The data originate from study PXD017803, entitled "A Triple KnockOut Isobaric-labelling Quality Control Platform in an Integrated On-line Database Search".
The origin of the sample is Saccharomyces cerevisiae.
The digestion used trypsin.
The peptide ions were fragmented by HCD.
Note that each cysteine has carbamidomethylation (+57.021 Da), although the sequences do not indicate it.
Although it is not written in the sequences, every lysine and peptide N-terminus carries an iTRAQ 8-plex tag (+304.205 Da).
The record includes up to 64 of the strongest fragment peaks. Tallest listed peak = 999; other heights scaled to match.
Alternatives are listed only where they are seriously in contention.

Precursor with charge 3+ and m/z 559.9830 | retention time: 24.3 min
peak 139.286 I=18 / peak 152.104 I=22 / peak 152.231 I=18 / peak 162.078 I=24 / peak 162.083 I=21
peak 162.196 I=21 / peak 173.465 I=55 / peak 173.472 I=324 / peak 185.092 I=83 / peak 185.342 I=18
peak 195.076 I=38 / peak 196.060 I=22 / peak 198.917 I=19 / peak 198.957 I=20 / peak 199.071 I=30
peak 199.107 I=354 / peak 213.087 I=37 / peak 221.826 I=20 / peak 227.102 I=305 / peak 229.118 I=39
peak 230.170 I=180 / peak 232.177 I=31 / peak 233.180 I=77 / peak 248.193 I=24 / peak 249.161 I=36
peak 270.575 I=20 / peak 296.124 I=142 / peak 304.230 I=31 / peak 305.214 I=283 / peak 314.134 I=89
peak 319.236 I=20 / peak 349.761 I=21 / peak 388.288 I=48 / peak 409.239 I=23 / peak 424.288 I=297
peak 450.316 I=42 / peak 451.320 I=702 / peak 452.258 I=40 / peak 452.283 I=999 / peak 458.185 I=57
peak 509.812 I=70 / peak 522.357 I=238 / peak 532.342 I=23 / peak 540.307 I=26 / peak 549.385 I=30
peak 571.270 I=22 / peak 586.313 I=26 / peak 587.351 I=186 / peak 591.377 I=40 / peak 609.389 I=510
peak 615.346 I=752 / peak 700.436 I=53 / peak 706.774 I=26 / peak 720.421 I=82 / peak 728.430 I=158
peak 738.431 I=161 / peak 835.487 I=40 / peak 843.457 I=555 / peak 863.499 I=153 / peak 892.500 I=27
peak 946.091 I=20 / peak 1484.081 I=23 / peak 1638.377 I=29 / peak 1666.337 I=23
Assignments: {"451.320": "y1 +K", "522.357": "y2 +A", "609.389": "y3 +S", "738.431": "y4 +E", "835.487": "y5 +P", "452.283": "b1 +F", "615.346": "b2 +Y", "728.430": "b3 +L", "843.457": "b4 +D", "591.377": "y3-H2O", "720.421": "y4-H2O", "409.239": "y5-H2O^2", "424.288": "a1", "587.351": "a2", "700.436": "a3", "185.092": "internal DP-CO", "199.107": "internal PE-CO", "213.087": "internal DP", "227.102": "internal PE", "229.118": "internal LD", "296.124": "internal PES-H2O", "314.134": "internal PES", "305.214": "cleaved tag"}
Shortlist: {"FYLDPESAK": "confident"}
Modifications: only the fixed ones
Precursor error: +2.2 ppm
Bonds covered: 8 of 8
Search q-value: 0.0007
Stretches of unproven order: none